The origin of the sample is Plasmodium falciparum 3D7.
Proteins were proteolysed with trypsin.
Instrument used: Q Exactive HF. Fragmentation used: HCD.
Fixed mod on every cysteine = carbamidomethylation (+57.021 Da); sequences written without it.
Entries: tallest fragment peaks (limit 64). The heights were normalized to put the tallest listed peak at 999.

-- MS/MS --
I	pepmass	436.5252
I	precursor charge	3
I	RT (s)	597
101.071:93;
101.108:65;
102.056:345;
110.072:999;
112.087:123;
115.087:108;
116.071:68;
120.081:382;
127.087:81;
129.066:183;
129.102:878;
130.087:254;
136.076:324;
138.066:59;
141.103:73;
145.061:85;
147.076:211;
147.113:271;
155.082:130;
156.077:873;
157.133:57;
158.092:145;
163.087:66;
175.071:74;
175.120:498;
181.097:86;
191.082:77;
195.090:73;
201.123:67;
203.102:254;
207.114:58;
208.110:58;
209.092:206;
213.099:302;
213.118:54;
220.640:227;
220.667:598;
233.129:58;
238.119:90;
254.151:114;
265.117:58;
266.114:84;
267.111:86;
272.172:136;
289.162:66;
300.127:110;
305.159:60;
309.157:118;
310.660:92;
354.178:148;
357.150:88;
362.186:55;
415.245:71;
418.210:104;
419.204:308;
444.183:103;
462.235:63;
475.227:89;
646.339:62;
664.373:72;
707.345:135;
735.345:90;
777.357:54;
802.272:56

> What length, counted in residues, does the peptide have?
It contains 13 residues.

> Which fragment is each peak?
156.077 -> y1 +H, 213.099 -> y2 +G, 300.127 -> y3 +S, 357.150 -> y4 +G, 444.183 -> y5 +S, 175.071 -> b2 +SS, 418.210 -> b4 +SR, 475.227 -> b5 +G, 238.119 -> b5++, 735.345 -> b7 +PY, 138.066 -> y1-H2O, 195.090 -> y2-H2O, 147.076 -> a2, 707.345 -> a7, 102.056 -> E immonium, 110.072 -> H immonium, 112.087 -> R-NH3 immonium, 136.076 -> Y immonium

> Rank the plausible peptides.
SSSRGPYESGSGH
P(correct): 99%

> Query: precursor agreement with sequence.
The computed m/z is 436.5252; the error is therefore 0.0 ppm.

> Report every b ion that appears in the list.
b2, b4, b5 and b7.

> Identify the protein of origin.
Hornerin (HRNR, Q86YZ3, Homo sapiens), residues 568 to 580.

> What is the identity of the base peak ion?
m/z 110.072 is labelled H immonium, which refers to the immonium ion of histidine.